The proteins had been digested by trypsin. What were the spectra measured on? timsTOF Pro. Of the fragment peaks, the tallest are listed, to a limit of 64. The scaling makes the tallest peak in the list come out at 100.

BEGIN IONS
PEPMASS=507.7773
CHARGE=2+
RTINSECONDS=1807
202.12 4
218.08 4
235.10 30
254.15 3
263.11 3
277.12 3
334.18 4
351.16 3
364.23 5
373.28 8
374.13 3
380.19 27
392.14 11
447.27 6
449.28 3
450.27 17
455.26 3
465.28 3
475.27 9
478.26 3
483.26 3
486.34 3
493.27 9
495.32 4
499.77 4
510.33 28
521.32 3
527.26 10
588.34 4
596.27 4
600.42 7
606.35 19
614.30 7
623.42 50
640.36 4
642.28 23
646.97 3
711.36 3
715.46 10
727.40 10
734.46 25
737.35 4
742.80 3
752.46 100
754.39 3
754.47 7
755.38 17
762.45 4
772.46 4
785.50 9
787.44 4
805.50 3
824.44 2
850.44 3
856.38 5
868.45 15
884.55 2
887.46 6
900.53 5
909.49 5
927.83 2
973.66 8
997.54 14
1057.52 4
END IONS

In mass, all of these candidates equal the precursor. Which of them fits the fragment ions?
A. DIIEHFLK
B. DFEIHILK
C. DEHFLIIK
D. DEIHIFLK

Candidate B.

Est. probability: 99%
Fragment assignments: 373.28: y3; 510.33: y4; 623.42: y5; 752.46: y6; 450.27: y7^2; 263.11: b2; 392.14: b3; 642.28: b5; 755.38: b6; 868.45: b7; 734.46: y6-H2O; 374.13: b3-H2O; 737.35: b6-H2O; 850.44: b7-H2O; 235.10: a2; 277.12: internal-FE; 493.27: internal-EIHI